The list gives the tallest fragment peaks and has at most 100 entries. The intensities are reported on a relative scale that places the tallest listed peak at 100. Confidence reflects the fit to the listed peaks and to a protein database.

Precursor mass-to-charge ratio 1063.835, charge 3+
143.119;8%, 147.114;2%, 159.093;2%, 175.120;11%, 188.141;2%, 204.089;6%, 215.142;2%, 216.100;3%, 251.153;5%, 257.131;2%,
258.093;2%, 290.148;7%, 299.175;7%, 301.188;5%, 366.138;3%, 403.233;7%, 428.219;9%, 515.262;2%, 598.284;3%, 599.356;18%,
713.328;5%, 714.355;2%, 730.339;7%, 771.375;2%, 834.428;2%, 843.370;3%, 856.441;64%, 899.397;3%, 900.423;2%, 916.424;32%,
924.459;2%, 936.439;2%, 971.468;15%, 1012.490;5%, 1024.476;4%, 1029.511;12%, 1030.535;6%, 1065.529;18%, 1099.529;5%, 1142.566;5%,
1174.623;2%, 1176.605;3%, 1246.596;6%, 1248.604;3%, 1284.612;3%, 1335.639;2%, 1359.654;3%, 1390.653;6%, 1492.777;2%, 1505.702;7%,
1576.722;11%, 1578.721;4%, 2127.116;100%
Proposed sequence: [Carbamidomethyl]-LQETSNWLLSQQQADGSFQDPC[Carbamidomethyl]PVLDR, 0.65; alternatively something unlisted, 0.35
Fragment assignments: {"y_7": 856.441, "b_7": 916.424, "y_5": 599.356, "y_8": 971.468, "b_8": 1029.511, "y_14": 1576.722, "y_1": 175.120, "b_3": 428.219, "a_1": 143.119, "y_3": 403.233, "b_2": 299.175, "y_2": 290.148, "b_6": 730.339, "y_12": 1390.653, "y_10": 1246.596, "b_8-NH3": 1012.490, "y_9": 1099.529, "y_18++": 1024.476, "internal SQ": 216.100, "b_5-H2O": 598.284, "b_7-NH3": 899.397, "imm. W": 159.093, "internal PC[Carbamidomethyl]": 258.093}

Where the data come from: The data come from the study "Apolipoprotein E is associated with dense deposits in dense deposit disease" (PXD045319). Material from Homo sapiens was analysed. Sample conditions: material: laser-microdissected glomeruli (FFPE kidney biopsy); clinical group: C3 glomerulonephritis. Enzymatic digestion was performed using trypsin.